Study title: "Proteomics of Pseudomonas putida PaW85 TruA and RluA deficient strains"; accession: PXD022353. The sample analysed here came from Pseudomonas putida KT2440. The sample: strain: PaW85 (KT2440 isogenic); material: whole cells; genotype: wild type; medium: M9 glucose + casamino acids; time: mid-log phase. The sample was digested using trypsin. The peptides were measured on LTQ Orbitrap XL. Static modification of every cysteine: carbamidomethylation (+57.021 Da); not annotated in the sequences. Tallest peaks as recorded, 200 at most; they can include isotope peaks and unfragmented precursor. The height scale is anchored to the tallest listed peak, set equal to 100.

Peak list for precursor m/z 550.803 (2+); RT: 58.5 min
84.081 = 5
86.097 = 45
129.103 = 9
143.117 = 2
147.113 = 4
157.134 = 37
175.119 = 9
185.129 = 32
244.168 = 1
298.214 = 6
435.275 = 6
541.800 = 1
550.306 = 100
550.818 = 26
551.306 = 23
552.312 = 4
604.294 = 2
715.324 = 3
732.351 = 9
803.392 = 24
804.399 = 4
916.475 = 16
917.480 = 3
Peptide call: ALLAQQEAEK - 0.85 or ALIAQQEAEK - 0.10
Modified residues: none; Formula: C47H81N13O17; Calculated monoisotopic mass: 1099.5873 Da; Intensity explained: 54%; Backbone bonds with an ion: 5 of 9; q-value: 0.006; Protein: Peptidase, M23/M37 family (PP_5057, Q88CX3); Location: 251-260; Organism: Pseudomonas putida; Precursor neutral mass: 1099.591 Da; Residues the ladder does not order: A1-L2, Q6-E9
Identified fragments for the leading candidate:
- 84.08: Imm-K-NH3
- 86.10: Imm-L/I
- 129.10: y1-H2O
- 147.11: y1
- 157.13: a2
- 185.13: b2
- 298.21: b3
- 541.80: precursor-H2O^2+
- 604.29: y5
- 715.32: y6-NH3
- 732.35: y6
- 803.39: y7
- 804.40: y7 isotope
- 916.48: y8
- 917.48: y8 isotope